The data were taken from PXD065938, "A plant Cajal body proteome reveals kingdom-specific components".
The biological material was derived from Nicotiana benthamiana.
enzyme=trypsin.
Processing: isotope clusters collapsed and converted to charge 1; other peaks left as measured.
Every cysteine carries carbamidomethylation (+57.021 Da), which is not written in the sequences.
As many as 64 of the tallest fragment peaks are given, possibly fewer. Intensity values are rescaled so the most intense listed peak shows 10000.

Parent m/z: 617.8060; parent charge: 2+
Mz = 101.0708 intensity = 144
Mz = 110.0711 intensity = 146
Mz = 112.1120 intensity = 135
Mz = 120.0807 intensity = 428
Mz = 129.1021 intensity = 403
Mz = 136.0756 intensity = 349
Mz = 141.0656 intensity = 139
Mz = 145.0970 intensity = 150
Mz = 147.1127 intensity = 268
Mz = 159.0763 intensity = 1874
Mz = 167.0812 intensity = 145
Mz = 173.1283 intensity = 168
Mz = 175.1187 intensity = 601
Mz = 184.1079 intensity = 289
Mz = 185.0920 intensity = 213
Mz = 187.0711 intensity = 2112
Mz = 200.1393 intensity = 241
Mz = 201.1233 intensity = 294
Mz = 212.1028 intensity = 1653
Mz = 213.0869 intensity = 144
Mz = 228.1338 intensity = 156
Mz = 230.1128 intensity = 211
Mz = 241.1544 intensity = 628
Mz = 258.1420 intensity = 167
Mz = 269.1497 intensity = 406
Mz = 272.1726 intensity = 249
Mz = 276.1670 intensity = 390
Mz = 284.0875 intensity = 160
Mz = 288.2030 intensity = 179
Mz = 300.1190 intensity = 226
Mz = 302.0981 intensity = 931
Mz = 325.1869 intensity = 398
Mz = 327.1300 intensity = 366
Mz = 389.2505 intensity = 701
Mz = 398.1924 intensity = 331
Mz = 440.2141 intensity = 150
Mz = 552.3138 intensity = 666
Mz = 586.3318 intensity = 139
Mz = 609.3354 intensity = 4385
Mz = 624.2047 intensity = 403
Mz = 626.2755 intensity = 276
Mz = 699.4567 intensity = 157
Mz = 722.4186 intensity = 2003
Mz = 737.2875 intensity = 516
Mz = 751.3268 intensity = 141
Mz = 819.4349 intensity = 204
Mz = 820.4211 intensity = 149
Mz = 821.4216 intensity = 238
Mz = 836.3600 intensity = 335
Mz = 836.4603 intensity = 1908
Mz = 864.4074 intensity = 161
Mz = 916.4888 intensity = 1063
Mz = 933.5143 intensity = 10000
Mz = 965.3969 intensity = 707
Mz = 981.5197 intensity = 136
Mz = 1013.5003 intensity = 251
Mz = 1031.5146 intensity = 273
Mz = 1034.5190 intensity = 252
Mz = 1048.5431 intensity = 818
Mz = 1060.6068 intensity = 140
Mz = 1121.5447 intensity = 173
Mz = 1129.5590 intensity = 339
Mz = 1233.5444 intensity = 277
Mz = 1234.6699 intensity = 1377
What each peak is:
175.1187  y1 +R
276.1670  y2 +T
389.2505  y3 +L
552.3138  y4 +Y
609.3354  y5 +G
722.4186  y6 +L
836.4603  y7 +N
933.5143  y8 +P
1048.5431  y9 +D
187.0711  b2 +DA
302.0981  b3 +D
626.2755  b6 +PNL
819.4349  y7-NH3
916.4888  y8-NH3
1031.5146  y9-NH3
284.0875  b3-H2O
159.0763  a2
184.1079  int(PN-CO)
185.0920  int(DP-CO)
200.1393  int(NL-CO)
212.1028  int(PN)
213.0869  int(DP)
228.1338  int(NL)
325.1869  int(PNL)
327.1300  int(DPN)
440.2141  int(DPNL)
136.0756  immonium Y
Plausible peptides:
* DADPNLGYLTR, probability 99%
Modifications: none
Bonds covered: 9 of 10
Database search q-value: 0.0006
Observed mass: 1233.597 Da
Residues the ladder does not order: D1-A2